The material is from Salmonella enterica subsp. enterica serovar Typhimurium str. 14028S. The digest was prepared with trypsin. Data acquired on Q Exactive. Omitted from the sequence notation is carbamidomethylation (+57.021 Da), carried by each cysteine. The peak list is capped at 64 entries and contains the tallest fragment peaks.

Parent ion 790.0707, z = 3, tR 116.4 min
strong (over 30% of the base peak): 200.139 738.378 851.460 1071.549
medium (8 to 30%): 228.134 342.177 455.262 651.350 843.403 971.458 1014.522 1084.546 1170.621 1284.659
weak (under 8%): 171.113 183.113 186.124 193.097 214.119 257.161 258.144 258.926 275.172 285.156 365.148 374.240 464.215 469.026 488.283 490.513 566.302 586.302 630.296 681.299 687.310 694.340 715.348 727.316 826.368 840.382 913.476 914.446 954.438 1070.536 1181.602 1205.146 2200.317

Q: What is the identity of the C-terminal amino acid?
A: The residue is lysine (K).

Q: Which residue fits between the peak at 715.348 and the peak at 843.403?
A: For a gap of 128.055, the match is glutamine (Q), with residue mass 128.059.

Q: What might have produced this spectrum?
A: NINLMEQAGLNVGYLSYNVQK
Certainty: almost certain

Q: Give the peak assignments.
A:
y9+	1071.549
y6+	738.378
y7+	851.460
a2+	200.139
b2+	228.134
y8+	1014.522
b3+	342.177
b9+	971.458
y11+	1284.659
b7+	843.403
b4+	455.262
y10+	1170.621
y5+	651.350
b10+	1084.546
b8+	914.446
y2+	275.172
b9-NH3+	954.438
b5+	586.302
internal-NV-CO	186.124
y4+	488.283
internal-SYNV	464.215
y2-NH3+	258.144
b6+	715.348
y3+	374.240
internal-GL	171.113
internal-GLN	285.156
internal-SYN	365.148
internal-NV	214.119
y2-H2O+	257.161